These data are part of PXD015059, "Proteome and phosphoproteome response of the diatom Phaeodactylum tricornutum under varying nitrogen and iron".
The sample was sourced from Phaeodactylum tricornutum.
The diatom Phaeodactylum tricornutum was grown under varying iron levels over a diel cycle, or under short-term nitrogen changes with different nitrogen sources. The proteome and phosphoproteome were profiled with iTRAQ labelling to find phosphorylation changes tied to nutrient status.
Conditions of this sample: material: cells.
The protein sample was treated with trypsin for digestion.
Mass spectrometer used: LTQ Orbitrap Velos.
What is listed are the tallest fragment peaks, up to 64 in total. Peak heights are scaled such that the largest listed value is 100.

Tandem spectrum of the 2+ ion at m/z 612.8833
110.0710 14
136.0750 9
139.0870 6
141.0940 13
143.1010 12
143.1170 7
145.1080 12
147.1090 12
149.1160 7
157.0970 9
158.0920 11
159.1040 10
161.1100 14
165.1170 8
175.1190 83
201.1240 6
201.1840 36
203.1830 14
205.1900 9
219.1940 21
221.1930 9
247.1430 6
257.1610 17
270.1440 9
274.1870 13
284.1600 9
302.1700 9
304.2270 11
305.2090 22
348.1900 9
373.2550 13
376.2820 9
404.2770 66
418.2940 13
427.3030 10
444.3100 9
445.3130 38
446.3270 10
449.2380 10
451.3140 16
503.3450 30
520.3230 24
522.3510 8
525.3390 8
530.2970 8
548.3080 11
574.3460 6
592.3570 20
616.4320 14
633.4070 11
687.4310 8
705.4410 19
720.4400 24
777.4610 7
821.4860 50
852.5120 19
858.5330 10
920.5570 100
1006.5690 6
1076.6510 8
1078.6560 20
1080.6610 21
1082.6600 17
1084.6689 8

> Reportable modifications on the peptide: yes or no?
Yes. Reportable: an iTRAQ 8-plex tag on the N-terminus.

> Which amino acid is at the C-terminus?
That is arginine (R).

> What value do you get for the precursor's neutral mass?
Using (m/z − 1.00728) × 2, the mass is 1223.752 Da.

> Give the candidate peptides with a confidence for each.
  (+304.21)-VTSLFVVR (99%)

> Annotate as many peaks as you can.
- y1 +R, 175.12
- y2 +V, 274.19
- y3 +V, 373.26
- y4 +F, 520.32
- y5 +L, 633.41
- y6 +S, 720.44
- y7 +T, 821.49
- b1 +(+304.21)-V, 404.28
- b3 +TS, 592.36
- b4 +L, 705.44
- b5 +F, 852.51
- y1-NH3, 158.09
- y2-NH3, 257.16
- b3-H2O, 574.35
- b4-H2O, 687.43
- a1, 376.28
- TSL-H2O internal, 284.16
- TSL internal, 302.17
- SLF internal, 348.19
- TSLF internal, 449.24

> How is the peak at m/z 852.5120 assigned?
m/z 852.5120 = b5; the first 5 residues (VTSLF), charge 1+.

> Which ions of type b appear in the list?
b1, b3, b4 and b5.

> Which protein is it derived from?
PDEase domain-containing protein (PHATRDRAFT_bd1656, B7S419), residues 44 to 51.

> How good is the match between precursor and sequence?
The deviation from the calculated m/z of 612.8845 is -2.0 ppm.